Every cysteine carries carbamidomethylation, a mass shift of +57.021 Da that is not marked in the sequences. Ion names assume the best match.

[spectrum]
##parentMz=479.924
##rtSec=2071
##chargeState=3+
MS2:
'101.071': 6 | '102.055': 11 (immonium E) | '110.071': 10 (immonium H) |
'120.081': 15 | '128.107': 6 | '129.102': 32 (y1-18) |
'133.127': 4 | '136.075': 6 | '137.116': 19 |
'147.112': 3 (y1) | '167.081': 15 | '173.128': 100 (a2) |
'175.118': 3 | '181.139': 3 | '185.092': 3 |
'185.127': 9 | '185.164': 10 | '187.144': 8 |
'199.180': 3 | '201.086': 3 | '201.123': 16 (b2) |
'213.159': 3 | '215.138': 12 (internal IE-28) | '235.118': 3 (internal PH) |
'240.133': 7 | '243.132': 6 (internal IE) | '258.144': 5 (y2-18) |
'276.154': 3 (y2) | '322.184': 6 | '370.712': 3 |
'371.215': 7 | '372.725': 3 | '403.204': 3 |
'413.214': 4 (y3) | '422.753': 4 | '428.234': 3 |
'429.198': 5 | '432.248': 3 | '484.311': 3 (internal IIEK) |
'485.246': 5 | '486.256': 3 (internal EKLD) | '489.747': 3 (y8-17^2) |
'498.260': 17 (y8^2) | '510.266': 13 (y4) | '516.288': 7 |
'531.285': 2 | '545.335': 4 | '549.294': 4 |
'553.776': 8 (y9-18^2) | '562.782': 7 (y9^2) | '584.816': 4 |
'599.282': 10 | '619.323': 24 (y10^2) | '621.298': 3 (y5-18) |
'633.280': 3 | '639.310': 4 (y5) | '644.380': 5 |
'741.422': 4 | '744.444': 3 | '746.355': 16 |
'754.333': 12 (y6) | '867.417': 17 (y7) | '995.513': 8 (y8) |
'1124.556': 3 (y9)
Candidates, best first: {"SIIEKLDEPHEK": "almost certain, 99%"}
Bond coverage: 10 of 11; Organism: Homo sapiens; Measured neutral mass: 1436.750 Da

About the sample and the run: The origin of the sample is Homo sapiens. Triplex SILAC-labelled cells treated with DMSO or lenalidomide; lysates digested, either anti-K-ε-GG (diGly) peptide enrichment or whole proteome; basic reversed-phase fractionation; LC-MS/MS on Q Exactive. Recorded for this sample: extract: whole proteome; method: triplex SILAC (light/medium/heavy), basic reversed-phase fractionation, Q Exactive; silac mix: light lenalidomide 1 uM, medium lenalidomide 10 uM, heavy DMSO; fraction: 12. Peptides were generated by digestion with trypsin. The fragments were produced by HCD.